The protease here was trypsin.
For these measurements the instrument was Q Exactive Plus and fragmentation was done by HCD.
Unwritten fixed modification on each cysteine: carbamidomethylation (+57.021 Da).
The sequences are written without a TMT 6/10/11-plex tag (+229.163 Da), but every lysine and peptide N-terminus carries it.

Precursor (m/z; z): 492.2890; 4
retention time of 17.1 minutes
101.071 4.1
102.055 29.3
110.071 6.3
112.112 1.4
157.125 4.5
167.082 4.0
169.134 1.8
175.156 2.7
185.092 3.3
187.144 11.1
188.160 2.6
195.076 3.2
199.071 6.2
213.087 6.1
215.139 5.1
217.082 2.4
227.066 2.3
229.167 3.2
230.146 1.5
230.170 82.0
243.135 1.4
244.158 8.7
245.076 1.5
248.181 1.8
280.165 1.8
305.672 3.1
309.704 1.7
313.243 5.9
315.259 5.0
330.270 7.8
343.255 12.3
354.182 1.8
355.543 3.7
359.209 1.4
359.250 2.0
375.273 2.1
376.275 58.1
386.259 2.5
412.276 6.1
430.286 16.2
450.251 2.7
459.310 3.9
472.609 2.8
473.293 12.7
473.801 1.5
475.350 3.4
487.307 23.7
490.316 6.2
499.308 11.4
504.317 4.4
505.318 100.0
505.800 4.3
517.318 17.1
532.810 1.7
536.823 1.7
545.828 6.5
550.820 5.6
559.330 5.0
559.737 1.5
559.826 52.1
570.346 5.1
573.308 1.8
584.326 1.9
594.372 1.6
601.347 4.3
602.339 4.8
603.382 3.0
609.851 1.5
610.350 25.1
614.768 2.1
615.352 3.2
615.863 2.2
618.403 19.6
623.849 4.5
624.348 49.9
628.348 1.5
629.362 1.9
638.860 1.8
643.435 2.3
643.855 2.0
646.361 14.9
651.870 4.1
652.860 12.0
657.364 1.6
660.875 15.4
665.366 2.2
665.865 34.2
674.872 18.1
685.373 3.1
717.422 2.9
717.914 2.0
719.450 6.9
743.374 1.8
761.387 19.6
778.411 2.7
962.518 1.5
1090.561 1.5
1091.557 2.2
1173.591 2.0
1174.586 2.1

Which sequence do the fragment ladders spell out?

With m/z 492.2890 and charge 4+, the precursor has a neutral mass of 1965.127 Da.

Stepping through the y ions from the C-terminus, beginning from water plus a proton (19.018):
y1 376.275: +357.257 = K(+229.16)
y2 505.318: +129.043 = E
y3 618.403: +113.085 = L/I
y4 719.450: +101.047 = T
Gap from the last y ion to MH+: 1246.68 = a gap, left open

Reading the b ions from the N-terminus, with a proton (1.007) as the start:
b1 343.255: +342.248 = L/I with the terminal +229.16
b2 430.286: +87.031 = S
b3 517.318: +87.032 = S
b4 646.361: +129.043 = E
b5 761.387: +115.026 = D

Joining the ladders at b 761.387 and y 719.450: 486.30 = a gap, perhaps E + K(+229.16)

What the steps support is LSSED(486.30 Da)TLEK; they leave the rest open. Mass does not tell L from I, so L stands for either.

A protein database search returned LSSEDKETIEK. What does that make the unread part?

486.30: K(tmt)E, 486.300 by calculation
Its calculated mass is 1965.124 Da, and the precursor gives 1965.127.

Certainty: 0.99
What each peak is:
376.275  y1
505.318  y2
618.403  y3
309.704  y3^2
719.450  y4
603.382  y6^2
343.255  b1
430.286  b2
517.318  b3
646.361  b4
761.387  b5
559.826  b6^2
624.348  b7^2
674.872  b8^2
359.250  y1-NH3
487.307  y2-H2O
244.158  y2-H2O^2
594.372  y6-H2O^2
412.276  b2-H2O
499.308  b3-H2O
628.348  b4-H2O
743.374  b5-H2O
550.820  b6-H2O^2
665.865  b8-H2O^2
315.259  a1
187.144  TI-CO internal
199.071  SE-H2O internal
215.139  TI internal
217.082  SE internal
227.066  ED-H2O internal
243.135  IE internal
245.076  ED internal
473.293  DK internal
584.326  EDK-H2O internal
602.339  EDK internal
102.055  imm E
230.170  intact tag